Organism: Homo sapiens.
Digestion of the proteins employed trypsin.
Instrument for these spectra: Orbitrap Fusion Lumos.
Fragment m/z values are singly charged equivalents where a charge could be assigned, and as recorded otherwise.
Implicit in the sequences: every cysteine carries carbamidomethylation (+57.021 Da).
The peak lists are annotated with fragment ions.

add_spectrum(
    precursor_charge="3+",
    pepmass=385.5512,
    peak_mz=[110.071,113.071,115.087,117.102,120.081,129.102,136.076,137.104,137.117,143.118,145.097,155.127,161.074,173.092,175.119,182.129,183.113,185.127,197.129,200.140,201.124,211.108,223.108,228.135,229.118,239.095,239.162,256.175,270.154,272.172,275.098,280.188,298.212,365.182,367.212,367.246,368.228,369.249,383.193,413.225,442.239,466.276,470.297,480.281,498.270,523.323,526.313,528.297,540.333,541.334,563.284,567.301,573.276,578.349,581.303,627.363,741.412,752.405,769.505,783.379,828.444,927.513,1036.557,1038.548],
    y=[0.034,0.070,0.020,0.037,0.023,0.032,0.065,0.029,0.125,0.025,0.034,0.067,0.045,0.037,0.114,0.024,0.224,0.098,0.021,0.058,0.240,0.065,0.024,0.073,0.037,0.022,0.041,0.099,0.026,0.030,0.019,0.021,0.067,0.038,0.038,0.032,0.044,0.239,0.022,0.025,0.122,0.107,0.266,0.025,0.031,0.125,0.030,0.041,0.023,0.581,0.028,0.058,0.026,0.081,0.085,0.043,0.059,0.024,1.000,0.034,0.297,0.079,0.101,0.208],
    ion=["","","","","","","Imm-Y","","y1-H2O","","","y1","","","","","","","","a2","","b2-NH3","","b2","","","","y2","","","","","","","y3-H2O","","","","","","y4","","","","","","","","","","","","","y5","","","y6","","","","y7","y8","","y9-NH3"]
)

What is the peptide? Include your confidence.
VQVSYK(+8.01)GETK(+8.01) (high, 99%)